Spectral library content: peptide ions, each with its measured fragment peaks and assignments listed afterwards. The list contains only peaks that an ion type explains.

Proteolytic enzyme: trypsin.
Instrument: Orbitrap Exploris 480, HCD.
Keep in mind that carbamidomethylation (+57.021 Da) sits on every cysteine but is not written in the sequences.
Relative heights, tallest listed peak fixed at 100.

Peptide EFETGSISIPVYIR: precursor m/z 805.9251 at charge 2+
(647.387; 100) y5
(120.081; 87) imm F
(847.503; 79) y7
(1104.641; 51) y10
(1205.688; 41) y11
(249.124; 32) a2
(960.588; 27) y8
(175.119; 27) y1
(1047.619; 24) y9
(259.108; 20) b2-H2O
(277.118; 20) b2
(760.472; 17) y6
(1334.735; 14) y12
(388.150; 9) b3-H2O
(633.250; 8) b6-H2O
(451.267; 7) y3
(489.197; 7) b4-H2O
(630.366; 7) y5-NH3
Confidence: 99%

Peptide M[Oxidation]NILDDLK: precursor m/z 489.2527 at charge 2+
(260.197; 100) y2
(603.334; 90) y5
(147.113; 83) y1
(129.102; 60) y1-H2O
(262.086; 56) b2
(716.418; 39) y6
(375.170; 37) b3
(344.145; 31) int LDD
(130.086; 29) y1-NH3
(375.224; 22) y3
(198.087; 19) b2-CH4SO
(311.171; 17) b3-CH4SO
(830.462; 14) y7
(245.059; 14) b2-NH3
(242.187; 10) y2-H2O
(472.240; 8) y4-H2O
(358.142; 8) b3-NH3
Confidence: 99%